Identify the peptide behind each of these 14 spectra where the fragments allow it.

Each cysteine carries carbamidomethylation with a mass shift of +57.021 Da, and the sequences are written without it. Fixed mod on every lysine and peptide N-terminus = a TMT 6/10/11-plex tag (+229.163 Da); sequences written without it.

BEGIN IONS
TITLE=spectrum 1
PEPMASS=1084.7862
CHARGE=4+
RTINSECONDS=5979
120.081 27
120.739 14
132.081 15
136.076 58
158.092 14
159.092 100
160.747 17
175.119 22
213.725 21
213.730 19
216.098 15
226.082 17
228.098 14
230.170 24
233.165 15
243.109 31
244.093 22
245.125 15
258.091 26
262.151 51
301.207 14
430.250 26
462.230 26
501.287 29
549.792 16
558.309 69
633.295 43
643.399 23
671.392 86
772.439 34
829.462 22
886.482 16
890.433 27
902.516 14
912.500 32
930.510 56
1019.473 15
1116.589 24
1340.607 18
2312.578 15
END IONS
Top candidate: unidentified

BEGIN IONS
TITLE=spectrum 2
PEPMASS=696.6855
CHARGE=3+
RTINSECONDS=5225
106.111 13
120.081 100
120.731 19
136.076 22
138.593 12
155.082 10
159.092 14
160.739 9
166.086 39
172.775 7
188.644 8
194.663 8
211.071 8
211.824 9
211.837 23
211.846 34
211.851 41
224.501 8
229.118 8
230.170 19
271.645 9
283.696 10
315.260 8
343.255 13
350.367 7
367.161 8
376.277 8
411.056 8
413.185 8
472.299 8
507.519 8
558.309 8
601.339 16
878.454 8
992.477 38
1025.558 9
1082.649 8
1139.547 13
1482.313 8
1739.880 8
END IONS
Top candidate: no reliable match

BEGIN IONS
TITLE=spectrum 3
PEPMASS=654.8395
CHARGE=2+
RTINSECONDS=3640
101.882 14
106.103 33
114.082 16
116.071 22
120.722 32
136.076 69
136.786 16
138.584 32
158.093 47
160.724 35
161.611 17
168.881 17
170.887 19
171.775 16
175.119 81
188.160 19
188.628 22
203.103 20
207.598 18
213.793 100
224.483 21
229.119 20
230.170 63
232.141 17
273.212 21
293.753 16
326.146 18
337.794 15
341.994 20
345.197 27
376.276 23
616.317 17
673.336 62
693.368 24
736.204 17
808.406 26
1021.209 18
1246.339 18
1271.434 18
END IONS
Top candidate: DAAEGYIQGR (65%)
Annotation:
y1	175.119
imm. Y	136.076
intact tag	230.170
b5	673.336
y1-NH3	158.093
b1	345.197
y6	693.368
y2	232.141
b4	616.317

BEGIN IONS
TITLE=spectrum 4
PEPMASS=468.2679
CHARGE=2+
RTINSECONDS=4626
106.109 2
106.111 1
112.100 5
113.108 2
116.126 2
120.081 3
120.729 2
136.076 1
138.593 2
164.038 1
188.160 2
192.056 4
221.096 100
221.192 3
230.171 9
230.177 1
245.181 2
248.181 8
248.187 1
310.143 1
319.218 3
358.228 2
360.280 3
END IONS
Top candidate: unknown

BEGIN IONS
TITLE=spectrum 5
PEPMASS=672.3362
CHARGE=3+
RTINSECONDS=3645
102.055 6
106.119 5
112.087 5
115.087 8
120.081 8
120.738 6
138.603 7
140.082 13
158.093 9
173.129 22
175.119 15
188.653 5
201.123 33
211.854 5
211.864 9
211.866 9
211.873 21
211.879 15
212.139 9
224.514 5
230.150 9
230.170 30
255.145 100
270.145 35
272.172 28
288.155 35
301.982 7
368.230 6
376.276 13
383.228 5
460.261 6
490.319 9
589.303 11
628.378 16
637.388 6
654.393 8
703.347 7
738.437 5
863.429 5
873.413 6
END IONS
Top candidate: TEENSTEEQTFNK (90%)
Annotation:
intact tag	230.170
y1	376.276
b3	589.303
y2	490.319
imm. F	120.081
b4	703.347
b2	460.261
b6-H2O	873.413
imm. E	102.055
y3	637.388
y4	738.437

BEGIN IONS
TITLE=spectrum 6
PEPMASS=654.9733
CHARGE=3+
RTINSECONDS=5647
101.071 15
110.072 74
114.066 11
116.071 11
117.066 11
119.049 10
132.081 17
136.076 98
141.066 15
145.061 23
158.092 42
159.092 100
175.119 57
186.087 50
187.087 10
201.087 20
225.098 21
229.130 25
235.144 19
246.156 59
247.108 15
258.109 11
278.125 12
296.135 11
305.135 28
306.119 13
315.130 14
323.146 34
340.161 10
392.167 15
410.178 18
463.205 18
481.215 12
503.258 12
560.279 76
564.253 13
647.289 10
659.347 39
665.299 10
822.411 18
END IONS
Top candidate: unidentified

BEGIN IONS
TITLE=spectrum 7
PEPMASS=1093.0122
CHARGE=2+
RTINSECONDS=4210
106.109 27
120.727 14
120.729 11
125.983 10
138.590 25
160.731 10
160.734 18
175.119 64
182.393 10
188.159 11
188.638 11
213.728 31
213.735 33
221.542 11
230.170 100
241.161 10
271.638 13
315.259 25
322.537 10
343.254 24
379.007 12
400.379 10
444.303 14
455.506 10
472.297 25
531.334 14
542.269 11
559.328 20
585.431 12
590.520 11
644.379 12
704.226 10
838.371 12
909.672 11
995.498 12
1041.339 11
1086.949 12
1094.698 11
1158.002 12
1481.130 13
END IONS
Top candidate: LESIGDSTADESTLSCDR (75%)
Annotation:
intact tag	230.170
y1	175.119
a1	315.259
b2	472.297
b1	343.254
b3	559.328
a3	531.334
a2	444.303
y7	838.371

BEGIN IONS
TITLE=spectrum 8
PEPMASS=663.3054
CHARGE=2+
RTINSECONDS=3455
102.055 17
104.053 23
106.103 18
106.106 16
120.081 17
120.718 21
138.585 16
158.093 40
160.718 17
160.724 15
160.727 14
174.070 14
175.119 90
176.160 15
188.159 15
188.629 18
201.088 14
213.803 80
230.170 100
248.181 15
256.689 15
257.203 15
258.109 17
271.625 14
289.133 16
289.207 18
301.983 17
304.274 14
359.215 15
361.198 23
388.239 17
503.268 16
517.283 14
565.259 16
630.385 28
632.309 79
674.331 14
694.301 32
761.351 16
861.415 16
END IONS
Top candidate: SAEDEQMMR (80%)
Annotation:
intact tag	230.170
y1	175.119
b4	632.309
y1-NH3	158.093
y5	694.301
imm. M	104.053
a1	289.207
b2	388.239
imm. E	102.055
b5	761.351
y2-NH3	289.133
y4	565.259
b3	517.283

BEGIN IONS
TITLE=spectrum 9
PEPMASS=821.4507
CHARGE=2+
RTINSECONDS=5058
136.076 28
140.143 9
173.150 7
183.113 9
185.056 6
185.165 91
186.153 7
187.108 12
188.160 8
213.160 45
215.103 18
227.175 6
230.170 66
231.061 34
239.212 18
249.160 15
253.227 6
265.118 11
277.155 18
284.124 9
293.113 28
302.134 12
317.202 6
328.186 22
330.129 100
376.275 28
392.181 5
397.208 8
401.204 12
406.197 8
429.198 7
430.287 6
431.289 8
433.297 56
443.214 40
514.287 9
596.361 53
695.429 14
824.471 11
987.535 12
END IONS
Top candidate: no reliable match

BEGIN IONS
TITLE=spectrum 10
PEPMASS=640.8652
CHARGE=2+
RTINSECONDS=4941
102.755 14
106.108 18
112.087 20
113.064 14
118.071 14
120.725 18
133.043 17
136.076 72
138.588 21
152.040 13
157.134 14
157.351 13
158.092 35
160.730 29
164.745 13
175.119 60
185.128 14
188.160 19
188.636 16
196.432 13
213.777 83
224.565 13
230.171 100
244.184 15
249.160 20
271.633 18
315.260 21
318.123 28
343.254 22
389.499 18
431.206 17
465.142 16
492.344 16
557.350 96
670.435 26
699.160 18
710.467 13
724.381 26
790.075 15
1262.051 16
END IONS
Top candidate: IVDLYLCR (50%)
Annotation:
intact tag	230.171
b3	557.350
imm. Y	136.076
y1	175.119
y1-NH3	158.092
y2-NH3	318.123
y5	724.381
b4	670.435
b1	343.254
a1	315.260
imm. R-NH3	112.087
y3-NH3	431.206
imm. C(cam)	133.043

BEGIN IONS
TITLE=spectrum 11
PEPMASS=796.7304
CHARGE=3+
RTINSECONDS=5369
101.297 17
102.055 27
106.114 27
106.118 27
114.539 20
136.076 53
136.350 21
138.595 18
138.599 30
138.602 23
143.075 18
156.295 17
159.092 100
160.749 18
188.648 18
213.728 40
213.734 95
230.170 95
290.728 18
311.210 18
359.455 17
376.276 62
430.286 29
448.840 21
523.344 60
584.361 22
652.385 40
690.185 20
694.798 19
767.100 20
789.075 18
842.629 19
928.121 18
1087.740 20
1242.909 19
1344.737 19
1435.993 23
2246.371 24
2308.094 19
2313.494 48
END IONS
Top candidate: none found

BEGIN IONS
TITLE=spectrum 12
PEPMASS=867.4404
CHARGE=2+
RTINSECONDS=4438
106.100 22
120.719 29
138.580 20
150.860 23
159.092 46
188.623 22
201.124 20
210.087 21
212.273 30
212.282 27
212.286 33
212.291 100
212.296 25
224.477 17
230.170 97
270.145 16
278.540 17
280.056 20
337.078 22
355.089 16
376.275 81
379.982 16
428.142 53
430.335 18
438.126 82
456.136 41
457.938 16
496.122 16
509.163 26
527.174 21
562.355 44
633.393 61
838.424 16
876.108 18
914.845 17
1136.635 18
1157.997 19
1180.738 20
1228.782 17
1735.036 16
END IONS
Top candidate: no reliable match

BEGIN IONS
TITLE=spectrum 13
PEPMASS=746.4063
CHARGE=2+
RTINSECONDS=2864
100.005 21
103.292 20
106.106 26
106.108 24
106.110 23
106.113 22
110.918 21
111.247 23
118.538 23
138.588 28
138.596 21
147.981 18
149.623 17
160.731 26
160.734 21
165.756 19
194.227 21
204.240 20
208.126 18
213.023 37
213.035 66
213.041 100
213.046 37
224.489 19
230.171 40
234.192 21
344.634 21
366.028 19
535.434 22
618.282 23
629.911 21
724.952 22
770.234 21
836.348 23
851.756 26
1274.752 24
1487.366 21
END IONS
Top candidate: not identified

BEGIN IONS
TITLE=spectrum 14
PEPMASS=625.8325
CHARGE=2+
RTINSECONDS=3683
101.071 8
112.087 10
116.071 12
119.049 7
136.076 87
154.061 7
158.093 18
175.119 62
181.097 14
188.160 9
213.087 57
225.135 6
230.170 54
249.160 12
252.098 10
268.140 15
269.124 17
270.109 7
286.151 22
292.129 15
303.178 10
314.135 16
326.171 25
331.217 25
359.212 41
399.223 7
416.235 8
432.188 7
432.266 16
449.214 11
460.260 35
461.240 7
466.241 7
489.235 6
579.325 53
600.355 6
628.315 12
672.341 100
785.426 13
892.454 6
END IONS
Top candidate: ETPDLYQR (90%)
Source protein: m7GpppX diphosphatase (Dcps, Q9VNH5); Residues: 133-140
Annotation:
b4	672.341
imm. Y	136.076
y1	175.119
PD internal	213.087
intact tag	230.170
y4	579.325
b1	359.212
b2	460.260
a1	331.217
PDL internal	326.171
y2-NH3	286.151
y1-NH3	158.093
a2	432.266
TPD internal	314.135
YQ internal	292.129
b5	785.426
y3-NH3	449.214
imm. R-NH3	112.087
y2	303.178
imm. Q	101.071
y3	466.241
PDLY internal	489.235
y7	892.454

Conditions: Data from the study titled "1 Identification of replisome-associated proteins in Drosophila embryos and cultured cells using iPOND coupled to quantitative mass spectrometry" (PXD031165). In terms of species, the sample is from Drosophila melanogaster. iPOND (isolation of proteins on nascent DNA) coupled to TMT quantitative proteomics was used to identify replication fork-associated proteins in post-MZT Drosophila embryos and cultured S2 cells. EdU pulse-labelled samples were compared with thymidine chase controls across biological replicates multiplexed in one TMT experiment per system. Conditions of this sample: material: whole embryos; time: 3-5 h after egg laying (post-MZT); extract: iPOND streptavidin pull-down of EdU-labelled nascent chromatin; multiplexed conditions: EdU pulse and thymidine chase replicates. Protease used: trypsin. Precursor fragmentation: HCD.